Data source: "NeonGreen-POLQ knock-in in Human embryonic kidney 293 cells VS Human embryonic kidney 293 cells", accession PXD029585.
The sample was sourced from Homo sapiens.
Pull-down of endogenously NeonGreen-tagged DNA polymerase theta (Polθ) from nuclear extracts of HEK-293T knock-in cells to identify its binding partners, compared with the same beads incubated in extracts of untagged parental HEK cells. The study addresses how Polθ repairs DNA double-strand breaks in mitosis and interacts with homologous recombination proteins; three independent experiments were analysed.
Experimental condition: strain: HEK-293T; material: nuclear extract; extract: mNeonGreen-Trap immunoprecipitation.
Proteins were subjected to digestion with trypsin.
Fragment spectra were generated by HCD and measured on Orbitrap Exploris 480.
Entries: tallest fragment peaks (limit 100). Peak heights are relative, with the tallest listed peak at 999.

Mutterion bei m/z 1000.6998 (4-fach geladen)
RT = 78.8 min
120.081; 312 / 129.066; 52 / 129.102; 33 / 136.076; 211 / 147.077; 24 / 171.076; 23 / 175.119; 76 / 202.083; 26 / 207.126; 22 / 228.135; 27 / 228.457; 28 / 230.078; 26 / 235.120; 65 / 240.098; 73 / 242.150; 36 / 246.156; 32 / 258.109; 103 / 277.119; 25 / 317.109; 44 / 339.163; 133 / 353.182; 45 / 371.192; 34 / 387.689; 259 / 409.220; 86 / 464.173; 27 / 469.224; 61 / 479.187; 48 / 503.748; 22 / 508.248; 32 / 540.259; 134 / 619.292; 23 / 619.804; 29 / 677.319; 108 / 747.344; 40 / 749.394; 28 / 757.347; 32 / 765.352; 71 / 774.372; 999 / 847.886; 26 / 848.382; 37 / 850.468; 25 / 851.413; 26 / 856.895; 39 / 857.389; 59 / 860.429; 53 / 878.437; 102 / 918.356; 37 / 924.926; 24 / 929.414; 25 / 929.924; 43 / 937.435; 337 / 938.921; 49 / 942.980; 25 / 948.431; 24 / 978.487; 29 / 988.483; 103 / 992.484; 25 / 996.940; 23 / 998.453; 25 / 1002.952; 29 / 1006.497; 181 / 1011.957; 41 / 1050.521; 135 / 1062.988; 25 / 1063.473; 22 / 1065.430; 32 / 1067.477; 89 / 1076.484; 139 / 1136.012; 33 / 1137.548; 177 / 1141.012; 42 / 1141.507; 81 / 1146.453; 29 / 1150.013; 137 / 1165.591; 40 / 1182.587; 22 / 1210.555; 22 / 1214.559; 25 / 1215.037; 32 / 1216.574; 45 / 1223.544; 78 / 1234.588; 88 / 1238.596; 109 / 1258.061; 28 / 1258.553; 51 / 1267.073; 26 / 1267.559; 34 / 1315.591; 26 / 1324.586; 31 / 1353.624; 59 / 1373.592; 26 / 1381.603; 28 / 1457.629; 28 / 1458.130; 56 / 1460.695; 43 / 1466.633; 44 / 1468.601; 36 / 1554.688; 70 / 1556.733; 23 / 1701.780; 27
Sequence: EQLQEHLQPMPEHDYFEFFSNDTSLYPHMYAR
Match probability: 0.99
Also possible: none found
Modified residues: none | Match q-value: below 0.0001 | Protein match: Regulator of nonsense transcripts 3B (UPF3B, Q9BZI7) | Protein positions: 65-96 | Organism: Homo sapiens | Residues the ladder does not order: E1-Q2, Q4-H6, P9-M10, P11-E12, H13-D14
Explained peaks: 120.081 is immonium F; 136.076 is immonium Y; 175.119 is y1+; 202.083 is int SN; 207.126 is int PH-CO; 230.078 is int ND; 235.120 is int PH; 240.098 is b2-H2O+; 242.150 is int QL; 246.156 is y2+; 258.109 is b2+; 277.119 is int FE; 317.109 is int SND; 339.163 is y5++; 353.182 is b3-H2O+; 371.192 is b3+; 387.689 is y6++; 409.220 is y3+; 469.224 is y7++; 479.187 is int PEHD; 503.748 is b8++; 508.248 is int LQEH; 540.259 is y4+; 619.804 is y10++; 677.319 is y5+; 747.344 is b6-H2O+; 757.347 is y6-NH3+; 765.352 is b6+; 774.372 is y6+; 847.886 is b14-H2O++; 848.382 is b14-NH3++; 856.895 is b14++; 860.429 is b7-H2O+; 878.437 is b7+; 924.926 is y15++; 929.414 is b15-H2O++; 929.924 is b15-H2O++ iso1; 937.435 is y7+; 988.483 is b8-H2O+; 1002.952 is b16-H2O++; 1006.497 is b8+; 1011.957 is b16++; 1050.521 is y8+; 1062.988 is y17++; 1067.477 is b17-H2O++; 1076.484 is b17++; 1136.012 is y18-NH3++; 1137.548 is y9+; 1141.012 is b18-H2O++; 1141.507 is b18-NH3++; 1150.013 is b18++; 1215.037 is b19-NH3++; 1216.574 is b10-H2O+; 1223.544 is b19++; 1234.588 is b10+; 1238.596 is y10+; 1258.061 is b20-H2O++; 1258.553 is b20-NH3++; 1267.073 is b20++; 1353.624 is y11+; 1381.603 is b22++; 1460.695 is b12+; 1466.633 is b24-H2O++; 1554.688 is y13+; 1701.780 is y14+